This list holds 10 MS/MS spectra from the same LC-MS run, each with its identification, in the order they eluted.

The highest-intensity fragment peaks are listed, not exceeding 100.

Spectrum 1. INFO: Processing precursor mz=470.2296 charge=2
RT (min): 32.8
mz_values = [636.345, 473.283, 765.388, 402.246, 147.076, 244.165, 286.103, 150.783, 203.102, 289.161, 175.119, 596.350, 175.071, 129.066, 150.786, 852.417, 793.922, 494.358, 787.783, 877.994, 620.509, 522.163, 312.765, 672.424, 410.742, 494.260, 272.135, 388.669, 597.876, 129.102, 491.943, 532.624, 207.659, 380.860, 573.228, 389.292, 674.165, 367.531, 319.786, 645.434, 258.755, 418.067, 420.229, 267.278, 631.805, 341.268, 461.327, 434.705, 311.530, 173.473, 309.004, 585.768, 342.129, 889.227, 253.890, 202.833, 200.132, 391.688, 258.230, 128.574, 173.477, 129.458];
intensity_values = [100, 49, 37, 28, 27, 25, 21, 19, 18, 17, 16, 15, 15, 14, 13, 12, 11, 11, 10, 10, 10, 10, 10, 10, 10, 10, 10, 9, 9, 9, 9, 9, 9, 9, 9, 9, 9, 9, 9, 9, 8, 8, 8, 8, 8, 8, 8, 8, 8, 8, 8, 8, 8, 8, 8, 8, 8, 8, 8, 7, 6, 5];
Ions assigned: {"y1 +R": 175.119, "y2 +N": 289.161, "y3 +L": 402.246, "y4 +A": 473.283, "y5 +Y": 636.345, "y6 +E": 765.388, "y7 +S": 852.417, "b2 +SS": 175.071, "y2-NH3": 272.135, "b3-H2O": 286.103, "a2": 147.076}
Plausible peptides:
1. SSEYALNR, secure, 99%
Modified residues: none; Backbone bonds with an ion: 7 of 7

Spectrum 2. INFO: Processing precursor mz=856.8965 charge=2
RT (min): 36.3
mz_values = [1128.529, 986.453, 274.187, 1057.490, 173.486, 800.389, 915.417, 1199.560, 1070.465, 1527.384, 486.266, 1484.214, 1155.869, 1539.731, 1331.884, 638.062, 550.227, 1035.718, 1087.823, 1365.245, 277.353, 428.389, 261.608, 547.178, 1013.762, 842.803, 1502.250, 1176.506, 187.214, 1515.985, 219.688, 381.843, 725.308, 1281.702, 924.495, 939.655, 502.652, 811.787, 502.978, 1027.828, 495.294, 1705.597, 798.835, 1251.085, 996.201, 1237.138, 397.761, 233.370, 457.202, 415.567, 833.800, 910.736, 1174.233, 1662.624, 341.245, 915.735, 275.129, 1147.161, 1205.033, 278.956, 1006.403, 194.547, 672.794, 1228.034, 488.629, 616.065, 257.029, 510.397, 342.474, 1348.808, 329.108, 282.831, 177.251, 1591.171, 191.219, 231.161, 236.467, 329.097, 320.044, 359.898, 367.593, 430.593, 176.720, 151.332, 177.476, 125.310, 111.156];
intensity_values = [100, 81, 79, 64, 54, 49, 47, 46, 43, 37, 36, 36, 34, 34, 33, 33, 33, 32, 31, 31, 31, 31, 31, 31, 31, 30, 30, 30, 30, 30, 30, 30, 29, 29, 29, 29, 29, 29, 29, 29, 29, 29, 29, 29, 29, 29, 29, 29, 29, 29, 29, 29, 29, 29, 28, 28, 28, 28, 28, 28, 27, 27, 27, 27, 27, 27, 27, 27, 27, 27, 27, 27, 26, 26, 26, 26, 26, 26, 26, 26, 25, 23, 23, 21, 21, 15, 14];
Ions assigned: {"y2 +VR": 274.187, "y4 +PD": 486.266, "y8": 800.389, "y9 +D": 915.417, "y10 +A": 986.453, "y11 +A": 1057.490, "y12 +A": 1128.529, "y13 +A": 1199.560}
Plausible peptides:
1. GAAEGQAAAADGGAEPDVR, probable, 90%
Modified residues: none; Backbone bonds with an ion: 8 of 18

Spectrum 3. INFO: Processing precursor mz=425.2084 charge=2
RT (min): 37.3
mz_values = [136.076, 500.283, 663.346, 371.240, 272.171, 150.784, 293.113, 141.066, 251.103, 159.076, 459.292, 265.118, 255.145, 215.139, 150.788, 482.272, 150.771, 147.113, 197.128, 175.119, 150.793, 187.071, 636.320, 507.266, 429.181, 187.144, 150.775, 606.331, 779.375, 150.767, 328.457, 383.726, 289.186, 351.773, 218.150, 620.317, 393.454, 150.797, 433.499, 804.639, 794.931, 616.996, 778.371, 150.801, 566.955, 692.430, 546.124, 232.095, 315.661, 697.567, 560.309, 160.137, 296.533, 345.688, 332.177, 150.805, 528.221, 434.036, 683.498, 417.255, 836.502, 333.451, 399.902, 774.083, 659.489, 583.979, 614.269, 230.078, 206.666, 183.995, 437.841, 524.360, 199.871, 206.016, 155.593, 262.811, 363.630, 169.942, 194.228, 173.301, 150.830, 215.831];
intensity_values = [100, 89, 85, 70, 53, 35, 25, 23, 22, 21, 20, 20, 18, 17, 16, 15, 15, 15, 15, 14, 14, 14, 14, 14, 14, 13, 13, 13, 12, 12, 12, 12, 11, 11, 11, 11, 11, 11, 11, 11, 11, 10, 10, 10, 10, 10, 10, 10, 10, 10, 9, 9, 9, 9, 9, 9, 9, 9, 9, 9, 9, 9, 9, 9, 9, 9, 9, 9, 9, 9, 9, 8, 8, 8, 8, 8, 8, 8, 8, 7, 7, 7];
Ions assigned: {"y1 +R": 175.119, "y2 +P": 272.171, "y3 +V": 371.240, "y4 +E": 500.283, "y5 +Y": 663.346, "y5^2": 332.177, "y6 +D": 778.371, "b2 +AD": 187.071, "y2-NH3": 255.145, "y4-H2O": 482.272, "a2": 159.076, "immonium Y": 136.076}
Plausible peptides:
1. ADYEVPR, secure, 99%
Modified residues: none; Backbone bonds with an ion: 6 of 6

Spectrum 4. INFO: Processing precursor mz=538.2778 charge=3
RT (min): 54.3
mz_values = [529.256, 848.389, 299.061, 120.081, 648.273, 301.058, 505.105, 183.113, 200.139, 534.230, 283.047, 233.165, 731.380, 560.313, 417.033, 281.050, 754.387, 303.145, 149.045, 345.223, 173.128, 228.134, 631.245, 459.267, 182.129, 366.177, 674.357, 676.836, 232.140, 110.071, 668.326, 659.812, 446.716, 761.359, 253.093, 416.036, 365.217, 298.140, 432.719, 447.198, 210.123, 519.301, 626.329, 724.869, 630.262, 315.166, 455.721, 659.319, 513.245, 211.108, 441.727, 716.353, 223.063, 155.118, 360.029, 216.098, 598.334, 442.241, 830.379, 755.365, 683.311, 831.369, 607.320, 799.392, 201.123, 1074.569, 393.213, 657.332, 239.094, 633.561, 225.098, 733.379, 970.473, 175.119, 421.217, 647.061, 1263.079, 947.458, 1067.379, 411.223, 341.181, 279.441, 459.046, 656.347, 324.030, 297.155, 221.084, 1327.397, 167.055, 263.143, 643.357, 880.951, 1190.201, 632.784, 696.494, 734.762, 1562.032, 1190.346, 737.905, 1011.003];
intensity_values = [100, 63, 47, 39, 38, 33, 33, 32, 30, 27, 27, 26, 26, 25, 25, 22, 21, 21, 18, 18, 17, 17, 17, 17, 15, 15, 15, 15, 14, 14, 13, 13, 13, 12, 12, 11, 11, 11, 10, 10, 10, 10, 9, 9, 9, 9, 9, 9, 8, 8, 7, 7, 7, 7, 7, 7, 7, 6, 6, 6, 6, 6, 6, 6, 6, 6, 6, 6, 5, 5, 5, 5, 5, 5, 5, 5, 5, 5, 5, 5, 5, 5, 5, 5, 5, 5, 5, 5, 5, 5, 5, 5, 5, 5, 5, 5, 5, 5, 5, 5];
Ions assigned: {"y1 +R": 175.119, "y2 +G": 232.140, "y3 +L": 345.223, "y4 +N": 459.267, "y5 +T": 560.313, "y6 +N": 674.357, "y7 +G": 731.380, "y12^2": 676.836, "y13^2 +I": 733.379, "b4": 513.245, "b5 +L": 626.329, "b6 +Q": 754.387, "b7^2 +Q": 441.727, "y4-NH3": 442.241, "y6-H2O": 656.347, "y6-NH3": 657.332, "y8-H2O^2": 421.217, "y9-NH3": 970.473, "y12-NH3^2": 668.326, "y13-NH3^2": 724.869, "b7-H2O^2": 432.719, "a2": 233.165, "a5": 598.334, "int. IDH": 366.177, "immonium H": 110.071, "immonium F": 120.081}
Plausible peptides:
1. FIDHLQQGNTNLGR, secure, 99%
Modified residues: none; Backbone bonds with an ion: 12 of 13

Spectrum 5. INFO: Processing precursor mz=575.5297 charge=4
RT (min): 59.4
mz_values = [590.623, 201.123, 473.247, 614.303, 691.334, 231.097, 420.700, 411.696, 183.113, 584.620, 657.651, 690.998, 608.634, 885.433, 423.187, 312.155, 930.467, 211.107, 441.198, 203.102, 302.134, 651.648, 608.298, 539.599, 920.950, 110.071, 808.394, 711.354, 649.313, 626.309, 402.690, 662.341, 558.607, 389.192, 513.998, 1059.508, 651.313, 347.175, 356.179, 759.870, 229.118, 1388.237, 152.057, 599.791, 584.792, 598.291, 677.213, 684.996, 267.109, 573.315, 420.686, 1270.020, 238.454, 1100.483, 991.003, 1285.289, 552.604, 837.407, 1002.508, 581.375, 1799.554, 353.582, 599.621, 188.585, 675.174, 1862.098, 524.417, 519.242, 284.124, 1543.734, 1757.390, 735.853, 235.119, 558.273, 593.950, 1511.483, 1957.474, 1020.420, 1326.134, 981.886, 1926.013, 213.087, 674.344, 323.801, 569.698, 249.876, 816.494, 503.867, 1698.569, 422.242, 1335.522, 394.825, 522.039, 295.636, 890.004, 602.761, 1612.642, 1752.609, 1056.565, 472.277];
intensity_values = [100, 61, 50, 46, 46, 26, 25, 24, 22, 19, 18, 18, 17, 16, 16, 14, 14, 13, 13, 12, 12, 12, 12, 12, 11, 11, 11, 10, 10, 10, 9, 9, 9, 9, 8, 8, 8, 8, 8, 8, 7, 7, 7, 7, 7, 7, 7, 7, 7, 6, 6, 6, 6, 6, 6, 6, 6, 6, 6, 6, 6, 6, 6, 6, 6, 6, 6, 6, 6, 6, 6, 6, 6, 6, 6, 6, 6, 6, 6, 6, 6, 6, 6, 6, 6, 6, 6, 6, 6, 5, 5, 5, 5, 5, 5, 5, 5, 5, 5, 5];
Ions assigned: {"y4": 473.247, "y6 +HT": 711.354, "y6^2": 356.179, "y7^2 +E": 420.700, "y12^2": 691.334, "y13^2 +H": 759.870, "y14^2 +P": 808.394, "y15^3 +G": 558.273, "y16^2 +P": 885.433, "y16^3": 590.623, "y17^2 +A": 920.950, "y17^3": 614.303, "y19^3 +TE": 690.998, "b2 +EV": 229.118, "y6-H2O^2": 347.175, "y7-H2O^2": 411.696, "b2-H2O": 211.107, "b3-H2O": 312.155, "b4-H2O": 441.198, "a2": 201.123, "int. TE-CO": 203.102, "int. TE-H2O": 213.087, "int. TE": 231.097, "int. PH": 235.119, "int. EH": 267.109, "int. TEA-H2O": 284.124, "int. TEA": 302.134, "int. PGPH": 389.192, "int. PGPHLA": 573.315, "immonium H": 110.071, "y15^3 iso1": 558.607}
Plausible peptides:
1. EVTEAPGPHLAEIDEHTPNSR, secure, 99%
Modified residues: none; Backbone bonds with an ion: 10 of 20

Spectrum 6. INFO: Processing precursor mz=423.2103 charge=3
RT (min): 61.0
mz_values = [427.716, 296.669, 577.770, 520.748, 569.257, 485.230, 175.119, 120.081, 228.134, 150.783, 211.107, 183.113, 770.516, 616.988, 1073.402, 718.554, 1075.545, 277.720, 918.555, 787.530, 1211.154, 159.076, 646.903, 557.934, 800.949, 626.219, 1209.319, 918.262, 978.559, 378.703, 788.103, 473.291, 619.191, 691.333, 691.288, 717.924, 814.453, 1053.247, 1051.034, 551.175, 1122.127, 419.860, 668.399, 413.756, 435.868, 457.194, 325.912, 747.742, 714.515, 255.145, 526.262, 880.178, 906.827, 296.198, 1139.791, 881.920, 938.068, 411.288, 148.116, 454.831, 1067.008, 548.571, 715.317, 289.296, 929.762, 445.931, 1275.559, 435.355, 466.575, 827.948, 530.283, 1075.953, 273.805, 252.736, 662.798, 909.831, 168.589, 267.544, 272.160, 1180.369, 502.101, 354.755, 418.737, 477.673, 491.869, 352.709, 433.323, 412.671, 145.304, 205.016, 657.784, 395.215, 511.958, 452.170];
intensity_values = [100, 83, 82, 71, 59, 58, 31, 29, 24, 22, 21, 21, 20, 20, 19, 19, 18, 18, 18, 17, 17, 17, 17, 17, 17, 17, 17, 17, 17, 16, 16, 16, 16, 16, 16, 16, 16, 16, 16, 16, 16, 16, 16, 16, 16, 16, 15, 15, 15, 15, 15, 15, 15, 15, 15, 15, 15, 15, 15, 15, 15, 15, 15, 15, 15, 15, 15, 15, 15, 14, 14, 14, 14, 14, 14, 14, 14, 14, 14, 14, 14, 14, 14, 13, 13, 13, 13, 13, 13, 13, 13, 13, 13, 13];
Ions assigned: {"y1 +R": 175.119, "y4^2 +NFR": 296.669, "y6^2 +FD": 427.716, "y7^2 +D": 485.230, "y8^2 +A": 520.748, "y9^2 +N": 577.770, "b2 +LN": 228.134, "y9-NH3^2": 569.257, "b2-NH3": 211.107, "immonium F": 120.081}
Plausible peptides:
1. LNADFDNFRR, secure, 99%
Modified residues: none; Backbone bonds with an ion: 6 of 9

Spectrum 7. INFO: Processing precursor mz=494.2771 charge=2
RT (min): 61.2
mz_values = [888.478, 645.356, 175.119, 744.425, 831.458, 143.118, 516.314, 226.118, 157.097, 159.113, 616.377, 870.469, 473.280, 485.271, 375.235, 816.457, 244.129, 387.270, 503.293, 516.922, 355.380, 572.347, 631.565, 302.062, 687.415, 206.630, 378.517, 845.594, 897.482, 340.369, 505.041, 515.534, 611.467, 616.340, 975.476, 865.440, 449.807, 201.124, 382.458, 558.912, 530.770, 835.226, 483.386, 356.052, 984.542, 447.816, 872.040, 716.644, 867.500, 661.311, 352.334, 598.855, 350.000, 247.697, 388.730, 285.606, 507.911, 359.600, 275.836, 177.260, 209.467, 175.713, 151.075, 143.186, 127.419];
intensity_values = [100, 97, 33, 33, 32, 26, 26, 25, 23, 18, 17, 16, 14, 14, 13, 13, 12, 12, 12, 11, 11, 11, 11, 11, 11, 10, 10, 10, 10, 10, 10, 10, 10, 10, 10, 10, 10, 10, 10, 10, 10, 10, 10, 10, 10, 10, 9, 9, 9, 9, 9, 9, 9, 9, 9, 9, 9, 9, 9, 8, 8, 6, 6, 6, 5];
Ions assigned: {"y1 +R": 175.119, "y3 +LV": 387.270, "y4 +E": 516.314, "y5 +E": 645.356, "y6 +V": 744.425, "y7 +S": 831.458, "y8 +G": 888.478, "b2 +VG": 157.097, "b3 +S": 244.129, "y8-H2O": 870.469, "b3-H2O": 226.118, "p-H2O^2": 485.271}
Plausible peptides:
1. VGSVEELVR, secure, 99%
Modified residues: none; Backbone bonds with an ion: 7 of 8

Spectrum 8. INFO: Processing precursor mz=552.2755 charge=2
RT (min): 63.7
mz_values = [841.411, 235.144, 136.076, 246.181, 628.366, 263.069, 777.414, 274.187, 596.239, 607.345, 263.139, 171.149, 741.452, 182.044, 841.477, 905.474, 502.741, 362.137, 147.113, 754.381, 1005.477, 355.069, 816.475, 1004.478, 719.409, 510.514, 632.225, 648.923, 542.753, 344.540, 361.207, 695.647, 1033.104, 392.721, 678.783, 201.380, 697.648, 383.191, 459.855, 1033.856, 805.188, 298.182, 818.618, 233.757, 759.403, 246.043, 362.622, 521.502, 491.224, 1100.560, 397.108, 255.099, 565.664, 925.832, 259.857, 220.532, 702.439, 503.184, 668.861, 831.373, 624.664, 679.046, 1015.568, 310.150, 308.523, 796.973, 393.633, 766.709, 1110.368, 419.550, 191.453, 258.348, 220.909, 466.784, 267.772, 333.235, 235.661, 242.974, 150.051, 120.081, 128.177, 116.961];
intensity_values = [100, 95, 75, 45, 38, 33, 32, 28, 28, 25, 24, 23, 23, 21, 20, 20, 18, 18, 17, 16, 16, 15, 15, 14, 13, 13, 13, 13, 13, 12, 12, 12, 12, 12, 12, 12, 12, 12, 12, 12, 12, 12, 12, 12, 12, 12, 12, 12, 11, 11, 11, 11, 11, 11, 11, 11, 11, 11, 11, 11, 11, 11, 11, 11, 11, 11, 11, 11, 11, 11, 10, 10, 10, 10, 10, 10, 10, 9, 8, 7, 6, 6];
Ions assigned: {"y1 +K": 147.113, "y2 +V": 246.181, "y3 +D": 361.207, "y5 +FV": 607.345, "y6 +M(ox)": 754.381, "y7 +S": 841.411, "y8 +Y": 1004.478, "y8^2": 502.741, "b2 +VY": 263.139, "y7-CH4SO": 777.414, "a2": 235.144, "immonium F": 120.081, "immonium Y": 136.076, "y8 iso1": 1005.477}
Plausible peptides:
1. VYSM(ox)FVDVK, secure, 99%
Modified residues: oxidation on M4; Backbone bonds with an ion: 7 of 8

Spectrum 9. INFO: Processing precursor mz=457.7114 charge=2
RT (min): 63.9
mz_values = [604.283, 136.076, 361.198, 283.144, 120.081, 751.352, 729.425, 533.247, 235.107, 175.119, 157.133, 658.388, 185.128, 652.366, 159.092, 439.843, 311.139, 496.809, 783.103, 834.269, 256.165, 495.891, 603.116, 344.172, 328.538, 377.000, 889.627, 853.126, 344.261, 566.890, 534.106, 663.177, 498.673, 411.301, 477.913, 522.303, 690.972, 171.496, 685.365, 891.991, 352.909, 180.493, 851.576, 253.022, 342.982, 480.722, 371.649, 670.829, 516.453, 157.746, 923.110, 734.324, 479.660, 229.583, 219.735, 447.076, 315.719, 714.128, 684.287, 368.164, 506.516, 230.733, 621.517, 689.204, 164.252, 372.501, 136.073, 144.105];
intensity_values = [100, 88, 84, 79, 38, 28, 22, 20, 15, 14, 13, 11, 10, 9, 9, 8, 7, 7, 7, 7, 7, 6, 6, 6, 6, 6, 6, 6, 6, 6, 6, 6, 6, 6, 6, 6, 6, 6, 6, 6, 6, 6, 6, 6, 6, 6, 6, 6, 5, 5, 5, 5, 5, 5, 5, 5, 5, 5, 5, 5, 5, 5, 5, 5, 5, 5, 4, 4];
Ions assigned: {"y1 +R": 175.119, "y2 +W": 361.198, "y4 +GD": 533.247, "y5 +A": 604.283, "y6 +F": 751.352, "b2 +YF": 311.139, "y2-NH3": 344.172, "y6-NH3": 734.324, "a2": 283.144, "immonium F": 120.081, "immonium Y": 136.076, "immonium W": 159.092}
Plausible peptides:
1. YFAGDWR, secure, 99%
Modified residues: none; Backbone bonds with an ion: 5 of 6

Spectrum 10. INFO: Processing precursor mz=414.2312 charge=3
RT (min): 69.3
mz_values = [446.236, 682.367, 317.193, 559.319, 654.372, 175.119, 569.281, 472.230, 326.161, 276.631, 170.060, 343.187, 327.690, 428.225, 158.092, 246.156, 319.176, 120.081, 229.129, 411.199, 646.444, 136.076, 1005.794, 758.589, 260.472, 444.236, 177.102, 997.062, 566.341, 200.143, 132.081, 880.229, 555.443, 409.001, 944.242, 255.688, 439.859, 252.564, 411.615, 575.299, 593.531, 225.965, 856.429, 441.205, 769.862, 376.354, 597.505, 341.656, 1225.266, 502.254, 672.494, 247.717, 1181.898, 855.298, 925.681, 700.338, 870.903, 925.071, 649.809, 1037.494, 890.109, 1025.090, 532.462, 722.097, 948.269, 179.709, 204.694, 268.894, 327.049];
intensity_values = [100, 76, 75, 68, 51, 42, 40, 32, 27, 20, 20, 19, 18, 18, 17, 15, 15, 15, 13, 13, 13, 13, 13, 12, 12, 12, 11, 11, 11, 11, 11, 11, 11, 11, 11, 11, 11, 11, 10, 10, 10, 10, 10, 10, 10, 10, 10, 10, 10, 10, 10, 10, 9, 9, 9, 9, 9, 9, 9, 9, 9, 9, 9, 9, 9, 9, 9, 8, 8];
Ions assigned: {"y1 +R": 175.119, "y2 +A": 246.156, "y3 +A": 317.193, "y4 +E": 446.236, "y5 +L": 559.319, "b2 +WR": 343.187, "b3 +E": 472.230, "b4 +P": 569.281, "b5 +L": 682.367, "y1-NH3": 158.092, "y2-NH3": 229.129, "y4-H2O": 428.225, "b2-NH3": 326.161, "b4-NH3^2": 276.631, "a3": 444.236, "a5": 654.372}
Plausible peptides:
1. WREPLLEAAR, secure, 99%
Modified residues: none; Backbone bonds with an ion: 8 of 9

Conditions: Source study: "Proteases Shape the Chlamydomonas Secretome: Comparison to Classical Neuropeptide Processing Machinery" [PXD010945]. Sample organism: Chlamydomonas reinhardtii. Recorded for this sample: material: soluble secretome of mating gametes; extract: SDS-PAGE gel slice, tryptic digest. Digested with trypsin. Data were collected on Orbitrap Fusion.